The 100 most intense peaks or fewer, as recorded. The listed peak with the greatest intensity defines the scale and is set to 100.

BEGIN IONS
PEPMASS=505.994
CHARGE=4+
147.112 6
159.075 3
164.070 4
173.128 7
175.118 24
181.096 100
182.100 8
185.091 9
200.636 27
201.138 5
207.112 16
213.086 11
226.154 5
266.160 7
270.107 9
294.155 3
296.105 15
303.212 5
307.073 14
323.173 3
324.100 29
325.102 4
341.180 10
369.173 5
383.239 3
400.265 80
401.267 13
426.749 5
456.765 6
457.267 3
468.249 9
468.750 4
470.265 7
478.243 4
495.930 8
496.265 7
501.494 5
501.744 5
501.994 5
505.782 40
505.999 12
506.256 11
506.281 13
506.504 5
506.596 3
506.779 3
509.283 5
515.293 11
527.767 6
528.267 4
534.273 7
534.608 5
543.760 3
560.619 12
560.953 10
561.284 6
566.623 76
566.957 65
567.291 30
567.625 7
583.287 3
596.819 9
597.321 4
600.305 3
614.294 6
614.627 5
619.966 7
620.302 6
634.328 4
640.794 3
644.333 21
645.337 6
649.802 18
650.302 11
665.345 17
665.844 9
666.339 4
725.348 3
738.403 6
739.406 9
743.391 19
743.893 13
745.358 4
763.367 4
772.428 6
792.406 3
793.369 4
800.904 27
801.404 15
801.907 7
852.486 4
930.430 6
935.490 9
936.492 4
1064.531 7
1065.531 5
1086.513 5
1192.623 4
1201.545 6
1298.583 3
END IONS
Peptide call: YC(cam)PDGVHKEYKEDPKR
Assignment confidence: 0.99
Elemental formula: C88H133N25O28S | Theoretical neutral mass: 2019.9473 Da | Intensity explained: 65% | Measured neutral mass: 2019.947 Da | Residues the ladder does not order: G5-V6
Annotation:
y1	175.118
y2	303.212
y3	400.265
y3++	200.636
y4	515.293
y5	644.333
y6	772.428
y7	935.490
y7++	468.249
y8	1064.531
y9	1192.623
y9++	596.819
y10++	665.345
y12++	743.391
y12+++	495.930
y13++	800.904
y13+++	534.273
y14+++	566.623
y15+++	619.966
b2	324.100
y3-NH3	383.239
a2	296.105
precursor-H2O++++	501.494
precursor++++	505.999
internal PD-CO	185.091
internal PD	213.086
internal PK	226.154
internal HK	266.160
internal PDG	270.107
internal GVH	294.155
internal DPK	341.180
internal PDGV	369.173
internal PDGVHK	634.328
y3++ 13C	201.138
b2 13C	325.102
y3 13C	401.267
y7++ 13C	468.750
y12+++ 13C	496.265
precursor-H2O++++ 13C	501.744
precursor-H2O++++ 13C2	501.994
precursor++++ 13C	506.256
precursor++++ 13C2	506.504
y13+++ 13C	534.608
y14+++ 13C	566.957
y14+++ 13C2	567.291
y14+++ 13C3	567.625
y9++ 13C	597.321
y15+++ 13C	620.302
y5 13C	645.337
y10++ 13C	665.844
y10++ 13C2	666.339
y12++ 13C	743.893
y13++ 13C	801.404
y13++ 13C2	801.907
y7 13C	936.492
y8 13C	1065.531

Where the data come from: Sample: Mus musculus. Experimental condition: strain: E14TG2a embryonic stem cells; material: nuclear extract; genotype: control (no tagged E2F6); treatment: anti-HA immunoprecipitation. The experiment used Q Exactive Plus as its mass spectrometer.